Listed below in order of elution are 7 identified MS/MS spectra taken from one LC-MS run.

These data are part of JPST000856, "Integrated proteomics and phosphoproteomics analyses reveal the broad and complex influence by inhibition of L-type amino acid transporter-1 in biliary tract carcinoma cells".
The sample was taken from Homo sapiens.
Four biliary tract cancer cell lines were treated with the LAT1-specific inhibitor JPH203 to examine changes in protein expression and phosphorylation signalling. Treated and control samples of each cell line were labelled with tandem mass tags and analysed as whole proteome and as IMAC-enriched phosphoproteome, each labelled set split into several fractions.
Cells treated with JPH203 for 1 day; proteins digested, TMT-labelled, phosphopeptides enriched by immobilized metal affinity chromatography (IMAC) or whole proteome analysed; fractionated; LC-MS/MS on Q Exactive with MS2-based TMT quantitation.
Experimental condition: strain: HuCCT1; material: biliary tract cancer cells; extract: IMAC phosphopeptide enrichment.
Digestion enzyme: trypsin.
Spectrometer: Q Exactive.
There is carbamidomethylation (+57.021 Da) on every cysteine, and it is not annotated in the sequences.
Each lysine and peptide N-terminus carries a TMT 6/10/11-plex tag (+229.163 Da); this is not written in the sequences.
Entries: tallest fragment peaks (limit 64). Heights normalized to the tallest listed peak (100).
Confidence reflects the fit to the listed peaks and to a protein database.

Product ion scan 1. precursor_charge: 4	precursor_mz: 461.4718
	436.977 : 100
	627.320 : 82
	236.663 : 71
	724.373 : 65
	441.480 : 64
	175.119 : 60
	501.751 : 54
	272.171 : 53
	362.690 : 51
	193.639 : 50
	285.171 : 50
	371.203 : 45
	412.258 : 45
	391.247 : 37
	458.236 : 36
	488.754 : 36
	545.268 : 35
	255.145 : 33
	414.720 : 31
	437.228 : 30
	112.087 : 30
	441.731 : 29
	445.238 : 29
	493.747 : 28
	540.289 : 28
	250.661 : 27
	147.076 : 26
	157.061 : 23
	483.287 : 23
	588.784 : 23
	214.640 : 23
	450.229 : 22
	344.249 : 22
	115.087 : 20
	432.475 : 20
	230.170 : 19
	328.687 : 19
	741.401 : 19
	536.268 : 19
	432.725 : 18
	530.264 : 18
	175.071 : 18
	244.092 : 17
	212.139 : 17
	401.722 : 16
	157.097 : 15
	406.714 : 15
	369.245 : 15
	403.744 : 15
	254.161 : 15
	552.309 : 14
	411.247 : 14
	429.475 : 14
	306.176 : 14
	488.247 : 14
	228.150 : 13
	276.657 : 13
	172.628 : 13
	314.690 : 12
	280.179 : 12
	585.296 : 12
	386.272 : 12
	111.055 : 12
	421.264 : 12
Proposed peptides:
  RNS(ph)SSSSSPSERPR | very likely
  RNSS(ph)SSSSPSERPR | long shot
Modified residues: phosphorylation on S3; Bonds covered: 11 of 13; Source protein: Echinoderm microtubule-associated protein-like 3 (EML3, Q32P44); Protein positions: 154-167
Peak assignments, assuming the first:
| m/z | ion |
|---|---|
| 436.977 | precursor-H3PO4++++ |
| 627.320 | y5-NH3 |
| 724.373 | y6-NH3 |
| 175.119 | y1 |
| 501.751 | y9++ |
| 272.171 | y2 |
| 362.690 | y6-NH3++ |
| 193.639 | b1++ |
| 285.171 | b3-H3PO4++ |
| 371.203 | y6++ |
| 458.236 | y8++ |
| 545.268 | y10++ |
| 255.145 | y2-NH3 |
| 414.720 | y7++ |
| 437.228 | precursor-H3PO4++++ isotope |
| 112.087 | imm R-NH3 |
| 540.289 | y4-NH3 |
| 250.661 | b2++ |
| 147.076 | internal-SS-CO |
| 157.061 | internal-SS-H2O |
| 483.287 | b2-NH3 |
| 588.784 | y11++ |
| 214.640 | y3++ |
| 230.170 | intact tag |
| 328.687 | b4-H3PO4++ |
| 741.401 | y6 |
| 536.268 | y10-H2O++ |
| 175.071 | internal-SS |
| 254.161 | y2-H2O |
| 411.247 | y3-NH3 |
| 386.272 | b1 |

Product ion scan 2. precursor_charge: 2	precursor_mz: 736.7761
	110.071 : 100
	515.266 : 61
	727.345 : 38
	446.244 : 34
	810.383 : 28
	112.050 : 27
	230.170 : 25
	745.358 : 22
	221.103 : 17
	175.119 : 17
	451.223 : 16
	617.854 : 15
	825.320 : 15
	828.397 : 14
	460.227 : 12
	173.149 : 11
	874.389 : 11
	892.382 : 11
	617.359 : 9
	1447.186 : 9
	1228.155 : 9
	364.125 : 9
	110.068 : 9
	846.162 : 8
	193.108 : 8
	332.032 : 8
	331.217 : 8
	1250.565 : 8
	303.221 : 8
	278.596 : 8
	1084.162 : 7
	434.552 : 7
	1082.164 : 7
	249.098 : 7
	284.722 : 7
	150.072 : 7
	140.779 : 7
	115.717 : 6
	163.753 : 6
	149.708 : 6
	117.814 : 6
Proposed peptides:
  TDS(ph)PDM(ox)HEDT | very likely
Modified residues: phosphorylation on S3 and oxidation on M6; Bonds covered: 3 of 9; Source protein: DET1- and DDB1-associated protein 1 (DDA1, Q9BW61); Protein positions: 93-102
Peak assignments:
| m/z | ion |
|---|---|
| 110.071 | imm H |
| 515.266 | b3-H3PO4 |
| 727.345 | b5-H3PO4 |
| 446.244 | b2 |
| 230.170 | intact tag |
| 825.320 | b5 |
| 874.389 | b6-H3PO4 |
| 331.217 | b1 |
| 303.221 | a1 |

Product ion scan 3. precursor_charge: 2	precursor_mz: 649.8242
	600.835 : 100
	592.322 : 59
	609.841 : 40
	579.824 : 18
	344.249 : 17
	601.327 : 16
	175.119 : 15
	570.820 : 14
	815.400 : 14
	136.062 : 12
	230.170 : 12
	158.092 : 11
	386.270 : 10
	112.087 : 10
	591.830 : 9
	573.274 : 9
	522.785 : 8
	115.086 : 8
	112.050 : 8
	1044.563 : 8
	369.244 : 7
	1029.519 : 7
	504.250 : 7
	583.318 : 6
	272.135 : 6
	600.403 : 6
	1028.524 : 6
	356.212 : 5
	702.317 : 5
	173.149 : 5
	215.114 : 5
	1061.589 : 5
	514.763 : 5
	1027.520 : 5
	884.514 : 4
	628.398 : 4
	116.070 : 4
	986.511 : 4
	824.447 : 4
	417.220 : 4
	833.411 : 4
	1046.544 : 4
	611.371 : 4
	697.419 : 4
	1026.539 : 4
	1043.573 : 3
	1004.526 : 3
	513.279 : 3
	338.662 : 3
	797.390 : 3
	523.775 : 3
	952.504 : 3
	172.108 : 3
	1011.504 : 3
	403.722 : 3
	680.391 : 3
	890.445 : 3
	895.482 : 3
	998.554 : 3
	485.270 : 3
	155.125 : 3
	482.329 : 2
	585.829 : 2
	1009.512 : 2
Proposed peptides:
  RLES(ph)SGAGGR | very likely
Modified residues: phosphorylation on S4; Bonds covered: 5 of 9; Source protein: Myeloid leukemia factor 2 (MLF2, Q15773); Protein positions: 213-222
Peak assignments:
| m/z | ion |
|---|---|
| 600.835 | precursor-H3PO4++ |
| 175.119 | y1 |
| 815.400 | y9-H3PO4 |
| 230.170 | intact tag |
| 158.092 | y1-NH3 |
| 386.270 | b1 |
| 112.087 | imm R-NH3 |
| 573.274 | y7-H3PO4 |
| 504.250 | y6 |
| 272.135 | y3-NH3 |
| 600.403 | a3 |
| 702.317 | y8-H3PO4 |
| 215.114 | y2-NH3 |
| 628.398 | b3 |
| 417.220 | y5 |
| 611.371 | b3-NH3 |
| 697.419 | b4-H3PO4 |
| 485.270 | b8-H3PO4++ |
| 482.329 | b2-NH3 |

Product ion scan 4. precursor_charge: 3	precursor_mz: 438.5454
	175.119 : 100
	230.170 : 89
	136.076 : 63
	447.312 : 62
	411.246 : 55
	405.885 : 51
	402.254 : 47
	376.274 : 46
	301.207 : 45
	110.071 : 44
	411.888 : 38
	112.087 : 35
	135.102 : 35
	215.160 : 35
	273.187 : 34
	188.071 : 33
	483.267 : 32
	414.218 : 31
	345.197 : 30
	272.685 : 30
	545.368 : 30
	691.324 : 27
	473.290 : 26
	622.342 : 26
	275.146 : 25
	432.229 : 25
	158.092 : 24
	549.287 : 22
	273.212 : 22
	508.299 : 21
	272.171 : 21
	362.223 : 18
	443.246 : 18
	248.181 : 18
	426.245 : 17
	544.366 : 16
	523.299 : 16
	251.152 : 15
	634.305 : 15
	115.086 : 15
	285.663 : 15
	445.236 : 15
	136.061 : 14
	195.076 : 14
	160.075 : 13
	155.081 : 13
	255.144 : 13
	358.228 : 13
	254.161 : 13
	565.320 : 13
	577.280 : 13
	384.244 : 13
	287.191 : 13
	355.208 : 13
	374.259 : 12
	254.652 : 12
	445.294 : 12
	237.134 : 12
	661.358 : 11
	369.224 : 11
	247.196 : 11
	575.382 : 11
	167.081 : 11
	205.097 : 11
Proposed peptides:
  DS(ph)YGGPPRR | very likely
Modified residues: phosphorylation on S2; Bonds covered: 2 of 8
Peak assignments:
| m/z | ion |
|---|---|
| 175.119 | y1 |
| 230.170 | intact tag |
| 136.076 | imm Y |
| 411.246 | y3-NH3 |
| 405.885 | precursor-H3PO4+++ |
| 112.087 | imm R-NH3 |
| 414.218 | b2-H3PO4 |
| 345.197 | b1 |
| 691.324 | b5-H3PO4 |
| 622.342 | y6-NH3 |
| 158.092 | y1-NH3 |
| 508.299 | y4-NH3 |
| 634.305 | b4-H3PO4 |
| 565.320 | y5-NH3 |
| 577.280 | b3-H3PO4 |
| 254.652 | y4-NH3++ |

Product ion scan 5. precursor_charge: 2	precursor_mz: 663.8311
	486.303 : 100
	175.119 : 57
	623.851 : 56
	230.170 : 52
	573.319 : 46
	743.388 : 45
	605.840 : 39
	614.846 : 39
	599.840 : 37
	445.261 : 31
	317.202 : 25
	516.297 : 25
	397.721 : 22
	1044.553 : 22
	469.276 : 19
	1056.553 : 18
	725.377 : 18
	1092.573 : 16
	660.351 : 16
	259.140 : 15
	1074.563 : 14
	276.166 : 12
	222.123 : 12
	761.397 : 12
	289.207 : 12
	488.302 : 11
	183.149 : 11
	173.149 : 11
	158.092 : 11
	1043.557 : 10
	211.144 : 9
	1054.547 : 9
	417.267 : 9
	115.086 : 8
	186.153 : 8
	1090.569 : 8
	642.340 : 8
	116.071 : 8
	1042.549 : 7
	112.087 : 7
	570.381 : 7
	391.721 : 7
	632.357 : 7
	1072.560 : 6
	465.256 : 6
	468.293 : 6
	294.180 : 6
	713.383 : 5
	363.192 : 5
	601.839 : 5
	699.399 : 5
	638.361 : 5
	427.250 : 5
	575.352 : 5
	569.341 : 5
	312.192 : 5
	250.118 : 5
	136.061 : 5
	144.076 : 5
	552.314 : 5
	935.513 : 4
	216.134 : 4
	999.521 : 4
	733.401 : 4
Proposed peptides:
  SQAGST(ph)PLTR | very likely
Modified residues: phosphorylation on T6; Bonds covered: 8 of 9; Source protein: Signal-induced proliferation-associated 1-like protein 1 (SIPA1L1, O43166); Protein positions: 1400-1409
Peak assignments:
| m/z | ion |
|---|---|
| 486.303 | y4 |
| 175.119 | y1 |
| 230.170 | intact tag |
| 573.319 | b4 |
| 743.388 | b6-H3PO4 |
| 614.846 | precursor-H3PO4++ |
| 445.261 | b2 |
| 317.202 | b1 |
| 516.297 | b3 |
| 469.276 | y4-NH3 |
| 660.351 | b5 |
| 259.140 | y2-NH3 |
| 276.166 | y2 |
| 289.207 | a1 |
| 488.302 | a3 |
| 183.149 | internal-PL-CO |
| 158.092 | y1-NH3 |
| 211.144 | internal-PL |
| 417.267 | a2 |
| 642.340 | b5-H2O |
| 112.087 | imm R-NH3 |
| 632.357 | a5 |
| 468.293 | y4-H2O |
| 294.180 | internal-PLT-H2O |
| 427.250 | b2-H2O |
| 569.341 | y5-H3PO4 |
| 312.192 | internal-PLT |

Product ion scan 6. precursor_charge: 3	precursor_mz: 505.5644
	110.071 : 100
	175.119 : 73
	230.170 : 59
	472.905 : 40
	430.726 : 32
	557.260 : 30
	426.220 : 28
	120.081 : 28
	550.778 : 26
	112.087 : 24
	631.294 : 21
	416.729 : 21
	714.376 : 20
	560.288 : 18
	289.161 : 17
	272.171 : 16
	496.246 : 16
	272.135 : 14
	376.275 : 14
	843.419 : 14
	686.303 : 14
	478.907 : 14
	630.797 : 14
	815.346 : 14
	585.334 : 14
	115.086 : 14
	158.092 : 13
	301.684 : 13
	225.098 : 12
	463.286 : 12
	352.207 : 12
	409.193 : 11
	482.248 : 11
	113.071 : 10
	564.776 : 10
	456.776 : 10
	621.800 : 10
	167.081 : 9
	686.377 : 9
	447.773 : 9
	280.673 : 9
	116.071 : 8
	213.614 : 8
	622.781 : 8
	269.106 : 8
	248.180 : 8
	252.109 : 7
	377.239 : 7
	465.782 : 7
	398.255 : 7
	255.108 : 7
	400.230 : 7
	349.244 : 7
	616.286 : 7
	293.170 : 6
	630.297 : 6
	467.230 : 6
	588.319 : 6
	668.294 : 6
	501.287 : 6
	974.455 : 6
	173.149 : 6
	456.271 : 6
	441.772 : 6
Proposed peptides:
  FS(ph)REEMHNR | near certain
Modified residues: phosphorylation on S2; Bonds covered: 7 of 8; Source protein: Raftlin (RFTN1, Q14699); Protein positions: 449-457
Peak assignments:
| m/z | ion |
|---|---|
| 110.071 | imm H |
| 175.119 | y1 |
| 230.170 | intact tag |
| 472.905 | precursor-H3PO4+++ |
| 430.726 | b5-H3PO4++ |
| 557.260 | y4 |
| 426.220 | y3 |
| 120.081 | imm F |
| 112.087 | imm R-NH3 |
| 289.161 | y2 |
| 496.246 | b6-H3PO4++ |
| 272.135 | y2-NH3 |
| 686.303 | y5 |
| 815.346 | y6 |
| 158.092 | y1-NH3 |
| 301.684 | b3-H3PO4++ |
| 409.193 | y3-NH3 |
| 564.776 | b7-H3PO4++ |
| 621.800 | b8-H3PO4++ |
| 213.614 | y3++ |
| 269.106 | internal-MH |
| 252.109 | internal-HN |
| 377.239 | b1 |
| 349.244 | a1 |
| 668.294 | y5-H2O |

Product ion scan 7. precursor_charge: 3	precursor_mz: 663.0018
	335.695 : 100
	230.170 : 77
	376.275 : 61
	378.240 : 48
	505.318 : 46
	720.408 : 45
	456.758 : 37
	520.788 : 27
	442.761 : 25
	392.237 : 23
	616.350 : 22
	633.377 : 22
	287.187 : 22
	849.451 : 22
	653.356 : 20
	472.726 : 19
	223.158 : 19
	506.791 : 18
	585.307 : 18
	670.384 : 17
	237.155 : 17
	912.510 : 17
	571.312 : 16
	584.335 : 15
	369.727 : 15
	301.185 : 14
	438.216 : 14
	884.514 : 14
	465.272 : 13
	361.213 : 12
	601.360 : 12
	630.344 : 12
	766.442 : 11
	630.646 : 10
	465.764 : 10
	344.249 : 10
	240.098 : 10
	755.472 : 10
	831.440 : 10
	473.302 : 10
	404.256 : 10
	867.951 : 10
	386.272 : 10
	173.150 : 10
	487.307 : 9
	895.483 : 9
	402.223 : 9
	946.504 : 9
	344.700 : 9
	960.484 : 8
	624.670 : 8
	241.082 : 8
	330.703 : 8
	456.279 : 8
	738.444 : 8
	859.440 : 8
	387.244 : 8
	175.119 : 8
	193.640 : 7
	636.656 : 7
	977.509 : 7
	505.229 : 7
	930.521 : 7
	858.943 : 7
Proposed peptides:
  RSQS(ph)IEQESQEK | near certain
Modified residues: phosphorylation on S4; Bonds covered: 9 of 11; Source protein: Pre-mRNA-splicing factor 38B (PRPF38B, Q5VTL8); Protein positions: 526-537
Peak assignments:
| m/z | ion |
|---|---|
| 335.695 | b4-H3PO4++ |
| 230.170 | intact tag |
| 376.275 | y1 |
| 505.318 | y2 |
| 720.408 | y4 |
| 456.758 | b6-H3PO4++ |
| 520.788 | b7-H3PO4++ |
| 392.237 | b5-H3PO4++ |
| 616.350 | y3-NH3 |
| 633.377 | y3 |
| 849.451 | y5 |
| 585.307 | b8-H3PO4++ |
| 670.384 | b4-H3PO4 |
| 237.155 | b2++ |
| 912.510 | b6-H3PO4 |
| 584.335 | b3-NH3 |
| 301.185 | b3++ |
| 601.360 | b3 |
| 630.344 | precursor-H3PO4+++ |
| 831.440 | y5-H2O |
| 473.302 | b2 |
| 386.272 | b1 |
| 487.307 | y2-H2O |
| 960.484 | y6-NH3 |
| 456.279 | b2-NH3 |
| 193.640 | b1++ |
| 977.509 | y6 |